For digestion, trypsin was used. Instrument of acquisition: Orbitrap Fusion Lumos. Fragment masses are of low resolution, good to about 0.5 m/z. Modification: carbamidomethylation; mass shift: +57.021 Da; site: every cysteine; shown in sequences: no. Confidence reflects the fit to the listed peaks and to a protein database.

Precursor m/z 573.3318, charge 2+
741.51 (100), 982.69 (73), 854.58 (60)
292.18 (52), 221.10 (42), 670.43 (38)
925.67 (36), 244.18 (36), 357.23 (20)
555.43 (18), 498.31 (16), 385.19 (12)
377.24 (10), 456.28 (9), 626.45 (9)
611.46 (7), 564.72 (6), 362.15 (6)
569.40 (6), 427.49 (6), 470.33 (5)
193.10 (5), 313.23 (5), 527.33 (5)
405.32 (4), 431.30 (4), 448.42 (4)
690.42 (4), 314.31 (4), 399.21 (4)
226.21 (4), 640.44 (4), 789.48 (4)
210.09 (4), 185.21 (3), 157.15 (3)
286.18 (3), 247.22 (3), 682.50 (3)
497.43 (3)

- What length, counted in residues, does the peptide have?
  The peptide has 11 residues.

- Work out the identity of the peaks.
    193.10 a2
  221.10 b2
  226.21 y2-H2O
  244.18 y2
  292.18 b3
  357.23 y3
  377.24 a4
  405.32 b4
  456.28 y4
  555.43 y5
  670.43 y6
  690.42 b7
  741.51 y7
  789.48 b8
  854.58 y8
  925.67 y9
  982.69 y10

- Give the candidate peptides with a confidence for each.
  YGALADVVLPK
Estimated probability: 99%

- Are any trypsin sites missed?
  Missed cleavages: none.